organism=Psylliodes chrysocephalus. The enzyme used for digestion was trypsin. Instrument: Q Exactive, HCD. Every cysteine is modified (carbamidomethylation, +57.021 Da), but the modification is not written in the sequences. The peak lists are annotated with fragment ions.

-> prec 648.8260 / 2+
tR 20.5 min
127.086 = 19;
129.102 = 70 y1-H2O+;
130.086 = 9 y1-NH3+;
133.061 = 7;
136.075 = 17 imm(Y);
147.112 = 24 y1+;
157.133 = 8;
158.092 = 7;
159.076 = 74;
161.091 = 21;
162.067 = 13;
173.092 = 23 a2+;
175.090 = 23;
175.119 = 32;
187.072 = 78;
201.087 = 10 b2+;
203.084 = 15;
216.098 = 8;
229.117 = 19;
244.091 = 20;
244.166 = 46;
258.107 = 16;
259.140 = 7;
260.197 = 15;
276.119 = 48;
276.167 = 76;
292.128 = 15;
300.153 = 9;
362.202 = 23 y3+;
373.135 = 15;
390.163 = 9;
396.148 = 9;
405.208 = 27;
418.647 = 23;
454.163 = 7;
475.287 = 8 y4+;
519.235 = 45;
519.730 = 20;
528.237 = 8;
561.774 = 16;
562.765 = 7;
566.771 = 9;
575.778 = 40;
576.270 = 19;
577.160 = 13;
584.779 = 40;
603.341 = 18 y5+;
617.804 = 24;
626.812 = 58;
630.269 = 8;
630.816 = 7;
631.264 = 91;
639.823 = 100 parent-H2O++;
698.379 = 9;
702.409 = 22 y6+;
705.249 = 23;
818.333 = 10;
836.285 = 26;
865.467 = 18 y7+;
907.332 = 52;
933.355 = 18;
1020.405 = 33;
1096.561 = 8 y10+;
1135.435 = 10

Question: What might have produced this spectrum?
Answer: EASGSYVQISQK [99%]

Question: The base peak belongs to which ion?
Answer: mz=639.823; ion=parent-H2O++; description=the whole peptide after loss of water

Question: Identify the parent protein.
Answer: K Homology domain-containing protein (PSYICH_LOCUS11278, A0A9P0D5A4), residues 176 to 187.

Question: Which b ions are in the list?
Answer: b2.